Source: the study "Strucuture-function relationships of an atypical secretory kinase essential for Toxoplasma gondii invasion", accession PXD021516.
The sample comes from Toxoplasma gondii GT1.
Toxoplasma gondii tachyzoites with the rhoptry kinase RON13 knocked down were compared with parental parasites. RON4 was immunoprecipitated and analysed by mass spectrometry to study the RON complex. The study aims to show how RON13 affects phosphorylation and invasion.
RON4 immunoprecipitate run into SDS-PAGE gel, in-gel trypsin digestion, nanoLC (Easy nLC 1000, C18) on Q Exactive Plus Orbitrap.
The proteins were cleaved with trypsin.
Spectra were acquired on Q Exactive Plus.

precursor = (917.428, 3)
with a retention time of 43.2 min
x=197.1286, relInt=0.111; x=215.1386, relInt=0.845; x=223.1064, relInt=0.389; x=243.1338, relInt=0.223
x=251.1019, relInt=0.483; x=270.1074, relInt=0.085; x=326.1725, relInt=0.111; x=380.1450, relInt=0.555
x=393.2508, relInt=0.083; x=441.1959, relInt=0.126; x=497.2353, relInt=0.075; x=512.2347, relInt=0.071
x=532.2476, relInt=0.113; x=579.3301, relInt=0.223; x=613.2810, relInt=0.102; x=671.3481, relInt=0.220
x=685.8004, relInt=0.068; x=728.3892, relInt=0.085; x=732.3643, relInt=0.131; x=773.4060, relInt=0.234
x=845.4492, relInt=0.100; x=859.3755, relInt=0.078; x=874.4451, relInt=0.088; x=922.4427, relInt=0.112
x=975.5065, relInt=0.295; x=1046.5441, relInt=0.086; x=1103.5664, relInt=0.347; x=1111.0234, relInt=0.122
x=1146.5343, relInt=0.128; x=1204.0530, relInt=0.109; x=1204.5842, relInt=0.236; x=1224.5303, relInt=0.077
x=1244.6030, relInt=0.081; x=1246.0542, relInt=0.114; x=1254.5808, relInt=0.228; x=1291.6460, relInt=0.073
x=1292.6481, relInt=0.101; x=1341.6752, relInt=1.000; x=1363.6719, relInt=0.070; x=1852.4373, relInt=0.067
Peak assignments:
y3²⁺: 197.1286
a2: 215.1386
b2: 243.1338
b3-H2O: 326.1725
y3: 393.2508
b4-H2O: 441.1959
b5-H2O: 512.2347
y4: 579.3301
b6-H2O: 613.2810
b12-H2O²⁺: 685.8004
y6: 773.4060
y17²⁺: 922.4427
y8: 975.5065
y9: 1046.5441
y10: 1103.5664
y20²⁺: 1111.0234
y21²⁺: 1146.5343
y22²⁺: 1204.0530
y23-NH3²⁺: 1246.0542
y23²⁺: 1254.5808
y12: 1291.6460
y12 13C: 1292.6481
Putative IDs:
1) ELTDATFEHDTQASTGATTGHWFVK (0.99)
Monoisotopic mass: 2749.2620 Da
Bonds covered: 12 of 24
From protein: Thioredoxin domain-containing protein (TGGT1_247350, A0A125YFL3)
Location: 127-151
Residues the ladder does not order: E1-L2, T6-E8, H9-A13, S14-T15, G20-H21, F23-K25